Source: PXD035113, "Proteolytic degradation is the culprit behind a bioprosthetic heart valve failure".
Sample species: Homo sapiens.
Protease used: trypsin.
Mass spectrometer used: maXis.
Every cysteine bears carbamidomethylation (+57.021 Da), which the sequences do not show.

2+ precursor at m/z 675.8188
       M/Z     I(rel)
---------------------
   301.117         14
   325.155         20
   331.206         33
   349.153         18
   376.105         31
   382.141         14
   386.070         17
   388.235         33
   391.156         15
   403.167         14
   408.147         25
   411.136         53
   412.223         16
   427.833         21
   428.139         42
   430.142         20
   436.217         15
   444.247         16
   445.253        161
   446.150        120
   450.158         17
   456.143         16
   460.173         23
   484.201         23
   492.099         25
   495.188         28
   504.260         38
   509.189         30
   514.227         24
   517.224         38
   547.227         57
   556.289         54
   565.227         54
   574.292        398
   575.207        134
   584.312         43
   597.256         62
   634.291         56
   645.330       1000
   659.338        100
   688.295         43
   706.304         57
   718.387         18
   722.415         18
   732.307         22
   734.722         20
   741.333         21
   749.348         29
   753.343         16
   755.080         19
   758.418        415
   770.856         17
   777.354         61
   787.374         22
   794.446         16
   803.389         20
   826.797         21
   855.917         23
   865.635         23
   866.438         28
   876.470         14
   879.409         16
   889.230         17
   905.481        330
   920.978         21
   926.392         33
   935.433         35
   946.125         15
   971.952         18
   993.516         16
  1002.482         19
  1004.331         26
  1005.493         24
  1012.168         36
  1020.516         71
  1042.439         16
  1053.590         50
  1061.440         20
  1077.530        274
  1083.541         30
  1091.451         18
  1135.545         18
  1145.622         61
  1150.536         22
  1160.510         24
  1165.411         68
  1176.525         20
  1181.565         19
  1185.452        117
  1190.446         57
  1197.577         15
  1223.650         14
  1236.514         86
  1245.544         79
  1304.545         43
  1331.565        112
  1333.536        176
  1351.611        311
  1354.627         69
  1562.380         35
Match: SGEGDFLAEGGGVR
Assignment confidence: 99%
Calculated monoisotopic mass: 1349.6212 Da; Precursor mass error: +1.4 ppm; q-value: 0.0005; From protein: Fibrinogen alpha chain (FGA, P02671); Position in protein: 22-35; Precursor neutral mass: 1349.623 Da; Cleavage: one end was not made by the enzyme
Labelled peaks: y3 = 331.206 | y4 = 388.235 | y5 = 445.253 | y6 = 574.292 | y7 = 645.330 | y8 = 758.418 | y9 = 905.481 | y10 = 1020.516 | y11 = 1077.530 | b5 = 446.150 | b7 = 706.304 | b8 = 777.354 | b13 = 1176.525 | y6-H2O = 556.289 | y9-H2O²⁺ = 444.247 | y10-H2O = 1002.482 | b5-H2O = 428.139 | b6-H2O = 575.207 | b7-H2O = 688.295 | a8 = 749.348